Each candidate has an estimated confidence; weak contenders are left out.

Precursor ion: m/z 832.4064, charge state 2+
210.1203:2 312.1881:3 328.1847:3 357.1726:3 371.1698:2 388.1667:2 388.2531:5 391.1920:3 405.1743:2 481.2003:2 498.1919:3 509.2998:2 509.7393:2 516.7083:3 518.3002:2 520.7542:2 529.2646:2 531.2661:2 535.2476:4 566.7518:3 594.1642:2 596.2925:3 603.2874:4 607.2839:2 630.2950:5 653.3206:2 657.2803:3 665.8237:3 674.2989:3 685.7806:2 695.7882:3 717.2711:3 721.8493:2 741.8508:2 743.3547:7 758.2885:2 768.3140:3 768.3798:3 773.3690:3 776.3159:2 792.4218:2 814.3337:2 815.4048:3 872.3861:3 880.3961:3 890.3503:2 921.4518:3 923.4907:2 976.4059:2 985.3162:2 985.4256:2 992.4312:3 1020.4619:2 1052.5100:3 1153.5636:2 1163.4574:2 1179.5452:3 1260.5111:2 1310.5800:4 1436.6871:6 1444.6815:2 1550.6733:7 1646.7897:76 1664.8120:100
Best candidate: QVEKEEEFQEAIGK
Match confidence: 0.90
Close rivals: -
Mods: none
Elemental formula: C72H114N18O27
Calculated monoisotopic mass: 1662.8101 Da
Mass error: -7.1 ppm
Backbone bonds with an ion: 8 of 13
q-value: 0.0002
Organism: Mus musculus
Measured neutral mass: 1662.798 Da
Order taken from the database: F8-E10, I12-K14
Ions assigned:
210.1203  b2-H2O
357.1726  b3
388.2531  y4
596.2925  b5-H2O
674.2989  b11++
721.8493  b12-H2O++
743.3547  b6
768.3798  y13++
792.4218  y7
872.3861  b7
921.4518  y8
1179.5452  y10
1436.6871  y12

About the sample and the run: Species of origin: Mus musculus. Sample details: material: sperm from caudal epididymis; time: 8 weeks old; multiplexed genotypes: Tmem232 knockout and wild type. The peptides come from proteins digested with trypsin. Source instrument: timsTOF Pro. Processing: isotope clusters collapsed and converted to charge 1; other peaks left as measured.